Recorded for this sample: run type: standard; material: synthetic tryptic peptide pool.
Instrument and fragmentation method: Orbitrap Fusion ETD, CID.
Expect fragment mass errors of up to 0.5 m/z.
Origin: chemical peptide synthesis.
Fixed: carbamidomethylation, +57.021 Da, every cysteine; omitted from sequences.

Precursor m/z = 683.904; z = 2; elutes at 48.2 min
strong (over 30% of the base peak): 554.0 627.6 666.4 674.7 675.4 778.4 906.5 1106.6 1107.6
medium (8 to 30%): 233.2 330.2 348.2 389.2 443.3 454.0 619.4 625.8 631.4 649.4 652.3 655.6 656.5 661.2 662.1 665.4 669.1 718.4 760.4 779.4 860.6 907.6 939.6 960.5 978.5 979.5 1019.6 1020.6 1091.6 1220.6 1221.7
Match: LFSIKEFILEK (99%)
Molecular formula: C67H107N13O17
Monoisotopic mass: 1365.7908 Da
Intensity explained: 75%
Termini: one end was not made by the enzyme
Matched peaks: y3 = 389.2; y5 = 649.4; y6 = 778.4; y7 = 906.5; y7(2+) = 454.0; y8 = 1019.6; y9 = 1106.6; y9(2+) = 554.0; y10(2+) = 627.6; b3 = 348.2; b6 = 718.4; b8 = 978.5; b9 = 1091.6; b10 = 1220.6; y5-H2O = 631.4; y6-H2O = 760.4; b3-H2O = 330.2; b4-H2O = 443.3; b8-H2O = 960.5; a2 = 233.2; precursor-H2O(2+) = 674.7; y6 iso1 = 779.4; y7 iso1 = 907.6; b8 iso1 = 979.5; y8 iso1 = 1020.6; y9 iso1 = 1107.6; b10 iso1 = 1221.7